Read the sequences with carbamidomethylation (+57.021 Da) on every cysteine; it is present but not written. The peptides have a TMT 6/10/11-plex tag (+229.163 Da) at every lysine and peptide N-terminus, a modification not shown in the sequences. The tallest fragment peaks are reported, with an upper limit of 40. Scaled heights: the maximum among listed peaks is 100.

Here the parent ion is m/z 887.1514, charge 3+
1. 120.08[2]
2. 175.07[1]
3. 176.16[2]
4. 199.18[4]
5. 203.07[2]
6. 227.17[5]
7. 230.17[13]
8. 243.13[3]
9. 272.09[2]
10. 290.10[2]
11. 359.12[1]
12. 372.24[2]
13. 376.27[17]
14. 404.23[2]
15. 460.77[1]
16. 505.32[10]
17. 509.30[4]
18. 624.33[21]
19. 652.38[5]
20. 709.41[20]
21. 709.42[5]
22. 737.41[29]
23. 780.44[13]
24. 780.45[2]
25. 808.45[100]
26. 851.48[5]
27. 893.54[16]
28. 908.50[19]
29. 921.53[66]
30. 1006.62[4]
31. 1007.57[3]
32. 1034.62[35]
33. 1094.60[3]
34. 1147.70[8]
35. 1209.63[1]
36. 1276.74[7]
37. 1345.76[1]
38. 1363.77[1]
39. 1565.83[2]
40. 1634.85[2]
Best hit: AAHDLAILIESSDSVGAAGFEK [99%]
Mods: only the fixed ones
Molecular formula: C112[13C]8H193N27[15N]2O38
Calculated mass: 2658.4270 Da
Explained intensity: 98%
Bonds covered: 20 of 21
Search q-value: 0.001
Source protein: Uncharacterized protein (NEMVEDRAFT_v1g207973, A7S7G4)
Protein positions: 323-344
Species: Nematostella vectensis
Neutral mass: 2658.432 Da
Marked peaks:
1. 120.08[2] [immonium F]
2. 175.07[1] [SS internal]
3. 176.16[2] [?]
4. 199.18[4] [IL-CO internal]
5. 203.07[2] [SD internal]
6. 227.17[5] [IL internal]
7. 230.17[13] [whole tag]
8. 243.13[3] [IE internal]
9. 272.09[2] [SSD-H2O internal]
10. 290.10[2] [SSD internal]
11. 359.12[1] [?]
12. 372.24[2] [b2]
13. 376.27[17] [y1]
14. 404.23[2] [?]
15. 460.77[1] [?]
16. 505.32[10] [y2]
17. 509.30[4] [b3]
18. 624.33[21] [b4]
19. 652.38[5] [y3]
20. 709.41[20] [y4]
21. 709.42[5] [a5]
22. 737.41[29] [b5]
23. 780.44[13] [y5]
24. 780.45[2] [a6]
25. 808.45[100] [b6]
26. 851.48[5] [y6]
27. 893.54[16] [a7]
28. 908.50[19] [y7]
29. 921.53[66] [b7]
30. 1006.62[4] [a8]
31. 1007.57[3] [y8]
32. 1034.62[35] [b8]
33. 1094.60[3] [y9]
34. 1147.70[8] [b9]
35. 1209.63[1] [y10]
36. 1276.74[7] [b10]
37. 1345.76[1] [b11-H2O]
38. 1363.77[1] [b11]
39. 1565.83[2] [b13]
40. 1634.85[2] [b14-H2O]

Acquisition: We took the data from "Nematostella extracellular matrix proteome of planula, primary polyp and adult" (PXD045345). The sample was obtained from Nematostella vectensis. Experimental condition: material: decellularized mesoglea (extracellular matrix). The digest was prepared with trypsin. Note that the instrument was Q Exactive.